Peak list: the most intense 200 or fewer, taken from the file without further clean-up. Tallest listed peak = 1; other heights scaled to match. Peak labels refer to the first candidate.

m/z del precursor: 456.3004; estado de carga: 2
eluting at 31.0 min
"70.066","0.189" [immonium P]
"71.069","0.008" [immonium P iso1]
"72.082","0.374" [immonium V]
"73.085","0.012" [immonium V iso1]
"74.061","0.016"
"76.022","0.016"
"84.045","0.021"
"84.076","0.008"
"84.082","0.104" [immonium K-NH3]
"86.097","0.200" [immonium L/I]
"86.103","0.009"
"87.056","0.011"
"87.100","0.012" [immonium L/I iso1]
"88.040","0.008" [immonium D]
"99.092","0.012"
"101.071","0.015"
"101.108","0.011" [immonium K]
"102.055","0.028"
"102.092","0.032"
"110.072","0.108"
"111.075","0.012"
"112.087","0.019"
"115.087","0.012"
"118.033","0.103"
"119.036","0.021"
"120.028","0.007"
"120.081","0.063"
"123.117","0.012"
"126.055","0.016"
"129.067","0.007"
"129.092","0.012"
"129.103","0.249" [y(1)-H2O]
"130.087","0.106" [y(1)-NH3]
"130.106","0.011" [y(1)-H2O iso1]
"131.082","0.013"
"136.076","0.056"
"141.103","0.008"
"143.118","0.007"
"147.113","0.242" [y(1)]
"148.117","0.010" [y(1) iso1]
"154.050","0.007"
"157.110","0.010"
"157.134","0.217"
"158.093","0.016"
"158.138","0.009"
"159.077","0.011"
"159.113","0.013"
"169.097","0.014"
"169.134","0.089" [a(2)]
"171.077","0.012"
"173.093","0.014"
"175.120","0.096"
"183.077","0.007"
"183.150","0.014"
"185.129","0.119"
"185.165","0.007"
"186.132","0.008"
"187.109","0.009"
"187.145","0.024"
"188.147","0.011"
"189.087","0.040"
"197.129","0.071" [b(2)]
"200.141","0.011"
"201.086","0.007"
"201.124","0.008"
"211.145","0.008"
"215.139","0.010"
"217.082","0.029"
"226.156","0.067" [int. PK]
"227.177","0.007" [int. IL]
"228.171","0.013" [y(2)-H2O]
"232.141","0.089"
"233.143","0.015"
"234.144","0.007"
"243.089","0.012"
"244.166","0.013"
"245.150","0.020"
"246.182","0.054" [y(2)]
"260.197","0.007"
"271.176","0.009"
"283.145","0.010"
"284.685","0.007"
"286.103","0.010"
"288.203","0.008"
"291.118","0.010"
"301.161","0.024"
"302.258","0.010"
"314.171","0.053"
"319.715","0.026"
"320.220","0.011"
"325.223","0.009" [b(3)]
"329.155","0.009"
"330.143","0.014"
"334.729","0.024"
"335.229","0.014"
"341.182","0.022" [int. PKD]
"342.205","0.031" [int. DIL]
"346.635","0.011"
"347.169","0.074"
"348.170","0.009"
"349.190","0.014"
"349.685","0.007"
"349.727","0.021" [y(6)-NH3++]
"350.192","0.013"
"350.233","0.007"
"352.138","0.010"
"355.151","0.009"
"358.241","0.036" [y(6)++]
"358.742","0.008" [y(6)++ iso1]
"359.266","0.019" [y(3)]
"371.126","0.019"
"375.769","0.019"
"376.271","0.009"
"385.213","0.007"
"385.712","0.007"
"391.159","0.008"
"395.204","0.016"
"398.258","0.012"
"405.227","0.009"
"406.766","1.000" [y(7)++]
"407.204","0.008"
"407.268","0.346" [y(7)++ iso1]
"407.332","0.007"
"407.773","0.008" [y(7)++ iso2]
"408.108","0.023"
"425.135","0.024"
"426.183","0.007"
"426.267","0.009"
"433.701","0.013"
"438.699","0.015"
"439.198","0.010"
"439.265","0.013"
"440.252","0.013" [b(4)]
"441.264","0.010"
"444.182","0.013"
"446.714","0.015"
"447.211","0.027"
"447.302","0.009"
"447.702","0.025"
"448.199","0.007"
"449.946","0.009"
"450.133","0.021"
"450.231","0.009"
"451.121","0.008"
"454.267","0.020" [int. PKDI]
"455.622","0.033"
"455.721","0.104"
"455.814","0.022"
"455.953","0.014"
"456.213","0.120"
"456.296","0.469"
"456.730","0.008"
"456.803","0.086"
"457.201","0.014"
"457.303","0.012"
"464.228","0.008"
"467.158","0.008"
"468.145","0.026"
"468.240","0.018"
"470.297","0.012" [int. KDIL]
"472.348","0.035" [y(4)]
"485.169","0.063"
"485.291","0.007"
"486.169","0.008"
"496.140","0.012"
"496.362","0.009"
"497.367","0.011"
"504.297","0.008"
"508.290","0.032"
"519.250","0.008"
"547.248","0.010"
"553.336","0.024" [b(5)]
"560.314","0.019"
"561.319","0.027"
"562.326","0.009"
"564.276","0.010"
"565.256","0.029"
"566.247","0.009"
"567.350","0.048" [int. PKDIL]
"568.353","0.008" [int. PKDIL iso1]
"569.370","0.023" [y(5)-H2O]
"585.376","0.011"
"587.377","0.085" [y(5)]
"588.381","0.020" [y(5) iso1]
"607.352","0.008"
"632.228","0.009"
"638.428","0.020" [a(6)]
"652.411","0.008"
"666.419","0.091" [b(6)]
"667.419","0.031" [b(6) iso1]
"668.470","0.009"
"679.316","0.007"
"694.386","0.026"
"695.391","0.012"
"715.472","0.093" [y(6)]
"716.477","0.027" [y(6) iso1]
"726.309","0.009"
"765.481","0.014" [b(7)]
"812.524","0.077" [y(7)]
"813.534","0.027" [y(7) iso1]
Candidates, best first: {"VPKDILVK": 0.99}
Chemical formula: C43H78N10O11 | Calculated mass: 910.5852 Da | Mass error: +1.2 ppm | Explained intensity: 52% | Backbone bonds with an ion: 7 of 7 | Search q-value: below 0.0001 | Protein: Manganese stabilising protein (PsbO, D8LG03) | Location: 310-317 | Protein's organism: Ectocarpus siliculosus | Precursor neutral mass: 910.586 Da

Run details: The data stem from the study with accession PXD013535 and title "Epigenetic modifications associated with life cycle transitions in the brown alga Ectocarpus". Organism: Ectocarpus siliculosus. Cleavage enzyme: trypsin. The peptide ions were fragmented by HCD; the mass spectrometer was Q Exactive HF-X.